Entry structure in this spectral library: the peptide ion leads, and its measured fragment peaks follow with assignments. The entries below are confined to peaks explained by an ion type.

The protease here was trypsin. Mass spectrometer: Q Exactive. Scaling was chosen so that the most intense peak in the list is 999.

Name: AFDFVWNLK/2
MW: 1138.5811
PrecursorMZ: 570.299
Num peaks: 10
120.081 999 immonium F
129.103 266 y1-H2O
130.086 134 y1-NH3
147.113 199 y1
191.118 259 a2
219.113 111 b2
334.139 45 b3
374.238 37 y3
560.323 73 y4
921.483 49 y7
Match confidence: very likely

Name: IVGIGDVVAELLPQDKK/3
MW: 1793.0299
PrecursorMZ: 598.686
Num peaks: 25
129.103 229 y1-H2O
130.087 59 y1-NH3
143.118 260 internal GI-CO
147.113 87 y1
171.113 142 internal GI
183.150 124 internal LP-CO
185.165 710 a2
201.087 37 internal AE
211.146 131 internal LP
213.160 204 b2
226.119 164 internal PQ
244.131 96 internal DK
270.182 88 b3
272.125 153 internal GDV
275.208 98 y2
286.141 72 internal IGD
314.172 64 internal DVV
341.147 253 internal PQD
343.162 133 internal GIGD
390.237 51 y3
469.242 200 internal PQDK
615.348 999 y5
728.429 177 y6
970.558 57 y8
1041.596 330 y9
Match confidence: near certain

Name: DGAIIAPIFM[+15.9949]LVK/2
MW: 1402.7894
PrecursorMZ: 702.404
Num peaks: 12
120.080 151 immonium F
129.103 49 y1-H2O
147.113 50 y1
173.056 535 b2
216.097 92 a3
244.093 999 b3
295.113 65 internal FM[+15.9949]
329.182 81 a4
357.177 306 b4
408.197 69 internal IFM[+15.9949]
863.502 103 y7
934.534 95 y8
Match confidence: near certain